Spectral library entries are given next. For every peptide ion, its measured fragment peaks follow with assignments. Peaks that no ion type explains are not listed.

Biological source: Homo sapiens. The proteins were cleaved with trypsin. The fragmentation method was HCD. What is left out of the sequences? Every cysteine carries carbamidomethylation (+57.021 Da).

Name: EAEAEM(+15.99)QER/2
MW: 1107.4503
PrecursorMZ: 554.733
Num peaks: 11
175.120 52 y1
183.077 65 b2-H2O
201.088 100 b2
304.163 36 y2
312.120 47 b3-H2O
432.222 59 y3
579.255 58 y4
644.307 58 y5-CH4SO
708.300 62 y5
715.336 57 y6-CH4SO
779.337 51 y6
Probability: 99%

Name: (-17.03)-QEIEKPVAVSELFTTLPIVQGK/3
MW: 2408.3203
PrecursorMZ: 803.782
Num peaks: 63
101.071 4 immonium Q
102.055 20 immonium E
120.081 76 immonium F
129.102 21 y1-H2O
130.086 2 y1-NH3
147.113 6 y1
169.134 4 internal PV-CO
183.149 14 internal LP-CO
187.144 2 internal TL-CO
189.086 4 internal SE-CO
197.129 4 internal PV
199.072 8 internal SE-H2O
204.134 16 y2
211.144 17 internal LP
215.139 4 internal TL
217.081 15 internal SE
221.129 2 internal FT-CO
228.134 4 internal VQ
231.114 2 internal FT-H2O
233.165 6 internal LF-CO
240.135 13 internal EK-H2O
243.134 6 internal EI
249.123 4 internal FT
258.145 5 internal EK
261.159 4 internal LF
268.165 5 internal PVA
310.211 10 internal PIV
314.182 12 y3-H2O
315.165 13 y3-NH3
321.204 7 y6(2+)
326.171 5 a3
330.166 5 internal SEL
332.194 25 y3
354.166 7 b3
367.234 6 internal PVAV
396.261 5 internal KPVA
431.262 26 y4
438.272 14 internal PIVQ
439.735 5 b8(2+)
483.205 6 b4
489.268 12 b9(2+)
523.780 10 b10-H2O(2+)
532.780 7 b10(2+)
544.344 4 y5
588.302 6 b11-H2O(2+)
597.307 2 b11(2+)
611.303 5 b5
624.376 6 y6-NH3
641.397 100 y6
754.480 19 y7
807.425 11 b7
855.532 19 y8
878.460 27 b8
956.579 26 y9
977.529 20 b9
1046.550 13 b10-H2O
1064.559 6 b10
1085.630 5 y10-H2O
1103.648 14 y10
1175.587 6 b11-H2O
1193.604 38 b11
1278.686 2 a12
1306.695 17 b12
Probability: 99%

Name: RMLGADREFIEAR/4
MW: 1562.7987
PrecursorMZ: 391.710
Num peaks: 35
112.089 6 immonium R-NH3
120.083 30 immonium F
157.111 6 y1-H2O
158.095 16 y1-NH3
175.121 35 y1
179.100 6 y3-H2O(2+)
201.126 4 b3(2+)
229.134 6 y2-NH3
246.159 79 y2
260.158 20 a2
288.152 57 b2
357.193 21 y3-H2O
373.243 10 a3
375.203 100 y3
400.719 13 b7(2+)
401.235 14 b3
430.264 4 a4
456.725 4 b8-NH3(2+)
458.262 33 b4
460.757 15 y7(2+)
465.241 82 b8(2+)
488.290 11 y4
509.268 2 y8-H2O(2+)
518.270 21 y8(2+)
530.258 4 b9-NH3(2+)
538.776 87 b9(2+)
544.787 4 y9-H2O(2+)
553.792 19 y9(2+)
573.297 7 y10-H2O(2+)
582.303 61 y10(2+)
595.319 9 b10(2+)
635.361 5 y5
638.841 8 y11(2+)
644.324 11 b6
764.402 5 y6
Probability: 99%

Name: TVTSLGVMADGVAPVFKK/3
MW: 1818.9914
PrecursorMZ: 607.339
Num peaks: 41
120.081 3 immonium F
129.103 13 y1-H2O
130.087 2 y1-NH3
143.118 1 internal LG-CO
147.113 4 y1
157.098 2 internal GV
161.093 2 internal TS-CO
171.077 3 internal TS-H2O
171.113 2 internal LG
173.129 100 a2
183.113 1 b2-H2O
189.087 3 internal TS
197.130 2 internal PV
201.124 32 b2
240.135 1 internal SLG-H2O
258.145 5 internal SLG
270.182 1 internal LGV
275.208 4 y2
276.171 5 internal FK
284.161 5 b3-H2O
288.138 2 internal GVM
302.173 3 b3
318.113 2 internal MAD
344.197 2 internal PVF
357.214 2 internal SLGV
359.194 7 internal TSLG
371.191 3 b4-H2O
422.281 6 y3
472.295 4 internal PVFK
541.293 2 b6-H2O
618.399 21 y5
640.365 2 b7-H2O
689.436 13 y6
771.410 1 b8-H2O
788.502 2 y7
845.525 12 y8
960.552 13 y9
1031.592 15 y10
1162.631 16 y11
1318.721 4 y13
1319.734 4 y13 isotope
Probability: 99%